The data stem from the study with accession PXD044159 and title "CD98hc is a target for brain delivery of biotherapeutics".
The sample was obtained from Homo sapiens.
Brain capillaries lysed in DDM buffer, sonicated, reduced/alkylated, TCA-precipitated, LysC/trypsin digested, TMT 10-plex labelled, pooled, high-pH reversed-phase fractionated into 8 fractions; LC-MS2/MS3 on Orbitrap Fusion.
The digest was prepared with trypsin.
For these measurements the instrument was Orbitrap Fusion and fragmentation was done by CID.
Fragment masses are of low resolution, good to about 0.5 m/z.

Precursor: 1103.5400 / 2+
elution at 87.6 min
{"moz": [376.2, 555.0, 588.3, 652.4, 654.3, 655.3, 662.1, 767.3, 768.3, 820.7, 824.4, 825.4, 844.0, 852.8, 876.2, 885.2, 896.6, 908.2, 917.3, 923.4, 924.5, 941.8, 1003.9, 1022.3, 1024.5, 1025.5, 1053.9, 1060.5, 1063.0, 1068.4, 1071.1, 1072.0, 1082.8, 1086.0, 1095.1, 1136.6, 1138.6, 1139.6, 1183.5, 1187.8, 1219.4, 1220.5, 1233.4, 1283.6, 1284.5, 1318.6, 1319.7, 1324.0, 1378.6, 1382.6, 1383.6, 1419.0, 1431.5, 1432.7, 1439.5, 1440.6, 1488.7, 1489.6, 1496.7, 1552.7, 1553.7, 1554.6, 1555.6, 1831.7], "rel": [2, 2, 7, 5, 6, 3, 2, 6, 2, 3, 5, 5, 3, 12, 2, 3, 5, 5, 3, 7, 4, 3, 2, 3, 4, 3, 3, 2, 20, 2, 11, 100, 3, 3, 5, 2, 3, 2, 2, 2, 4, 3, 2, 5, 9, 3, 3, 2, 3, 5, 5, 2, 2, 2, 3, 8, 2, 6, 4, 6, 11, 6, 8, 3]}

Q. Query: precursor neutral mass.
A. The expression (m/z − 1.00728) × 2 evaluates to 2205.065 Da.

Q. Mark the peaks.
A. 852.8 (y12 2+); 923.4 (b8); 767.3 (y4); 652.4 (y3); 1283.6 (y8); 1024.5 (b9); 924.5 (b8 isotope); 1138.6 (b10); 1439.5 (b12); 1025.5 (b9 isotope); 1378.6 (y9-H2O); 376.2 (y1); 1139.6 (b10 isotope); 768.3 (y4 isotope); 1068.4 (y6)

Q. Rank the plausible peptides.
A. YPIEHGIITNWDDM[+15.9949]EK[+229.1629] [99%]